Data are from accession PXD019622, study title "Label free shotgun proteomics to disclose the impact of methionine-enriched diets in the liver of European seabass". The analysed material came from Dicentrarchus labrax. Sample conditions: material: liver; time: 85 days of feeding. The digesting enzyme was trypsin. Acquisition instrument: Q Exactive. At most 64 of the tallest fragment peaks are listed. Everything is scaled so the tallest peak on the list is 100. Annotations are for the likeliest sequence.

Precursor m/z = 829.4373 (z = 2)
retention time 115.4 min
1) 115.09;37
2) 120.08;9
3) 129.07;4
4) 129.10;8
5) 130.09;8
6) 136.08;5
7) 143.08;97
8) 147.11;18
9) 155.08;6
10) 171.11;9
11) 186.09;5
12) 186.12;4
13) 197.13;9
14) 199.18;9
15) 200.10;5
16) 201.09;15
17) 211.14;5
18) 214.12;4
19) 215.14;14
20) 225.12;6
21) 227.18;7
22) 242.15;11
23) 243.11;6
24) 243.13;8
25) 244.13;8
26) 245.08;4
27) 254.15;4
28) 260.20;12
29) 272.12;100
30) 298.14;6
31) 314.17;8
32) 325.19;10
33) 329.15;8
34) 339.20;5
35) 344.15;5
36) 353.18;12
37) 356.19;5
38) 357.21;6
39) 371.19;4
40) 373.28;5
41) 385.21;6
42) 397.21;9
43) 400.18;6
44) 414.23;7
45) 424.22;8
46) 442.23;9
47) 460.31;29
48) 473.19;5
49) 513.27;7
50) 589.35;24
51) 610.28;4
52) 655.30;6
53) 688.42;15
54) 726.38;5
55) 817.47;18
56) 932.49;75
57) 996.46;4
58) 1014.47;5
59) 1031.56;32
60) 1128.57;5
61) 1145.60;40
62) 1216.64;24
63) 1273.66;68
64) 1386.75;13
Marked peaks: {"y1": 147.11, "y2": 260.20, "y3": 373.28, "y4": 460.31, "y5": 589.35, "y6": 688.42, "y7": 817.47, "y8": 932.49, "y9": 1031.56, "y10": 1145.60, "y11": 1216.64, "y12": 1273.66, "y13": 1386.75, "b2": 143.08, "b3": 272.12, "b4": 385.21, "b5": 442.23, "b6": 513.27, "b8": 726.38, "y1-H2O": 129.10, "y1-NH3": 130.09, "y10-NH3": 1128.57, "b5-H2O": 424.22, "b7-NH3": 610.28, "a2": 115.09, "a3": 244.13, "a4": 357.21, "a5": 414.23, "int. GA": 129.07, "int. LG": 171.11, "int. AN": 186.09, "int. NV-CO": 186.12, "int. LI-CO": 199.18, "int. AE": 201.09, "int. NV": 214.12, "int. EL-CO": 215.14, "int. EL-H2O": 225.12, "int. LI": 227.18, "int. LGA": 242.15, "int. GAN": 243.11, "int. EL": 243.13, "int. DE": 245.08, "int. AEL": 314.17, "int. NVD": 329.15, "int. VDE": 344.15, "int. LGAN": 356.19, "int. AELG": 371.19, "int. ANVD": 400.18, "int. DEVE": 473.19}
Proposed sequence: AAELGANVDEVESLIK - 99%
Modifications: none
Elemental formula: C71H120N18O27
Monoisotopic mass: 1656.8570 Da
Error: +1.8 ppm
Matched intensity: 89%
Source protein: Spectrin beta chain (sptbn2, A0A8C4DBY1)
Protein's organism: Dicentrarchus labrax
Precursor neutral mass: 1656.860 Da